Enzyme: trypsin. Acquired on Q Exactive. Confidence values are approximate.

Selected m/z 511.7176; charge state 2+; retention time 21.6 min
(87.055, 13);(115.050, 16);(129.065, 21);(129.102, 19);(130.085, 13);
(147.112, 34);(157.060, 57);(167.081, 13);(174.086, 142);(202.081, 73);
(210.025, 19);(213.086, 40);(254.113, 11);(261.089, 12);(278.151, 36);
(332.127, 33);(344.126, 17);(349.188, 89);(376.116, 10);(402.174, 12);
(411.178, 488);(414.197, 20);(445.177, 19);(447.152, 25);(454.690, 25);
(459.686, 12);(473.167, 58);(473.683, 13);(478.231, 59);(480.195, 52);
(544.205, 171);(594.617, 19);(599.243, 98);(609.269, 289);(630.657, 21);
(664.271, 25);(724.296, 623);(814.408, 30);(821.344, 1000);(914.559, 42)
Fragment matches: y1 +K at 147.112, y2 +M at 278.151, y3 +A at 349.188, y4 +E at 478.231, y5 +M at 609.269, y6 +D at 724.296, y7 +P at 821.344, y7^2+ at 411.178, y8^2+ +S at 454.690, b2 +NS at 202.081, y1-18 at 129.102, y1-17 at 130.085, y7-18^2+ at 402.174, a1 at 87.055, a2 at 174.086, int. PD at 213.086, int. ME at 261.089, int. MEA at 332.127, int. PDM at 344.126, int. DME at 376.116, int. DMEA at 447.152, int. PDME at 473.167, int. PDMEA at 544.205
Likeliest peptide: NSPDMEAMK (99%)
Modified residues: none
Formula: C40H67N11O16S2
Mass error: -0.2 ppm
Backbone bonds with an ion: 8 of 8
Neutral mass: 1021.421 Da
Residues whose order the peaks leave open: none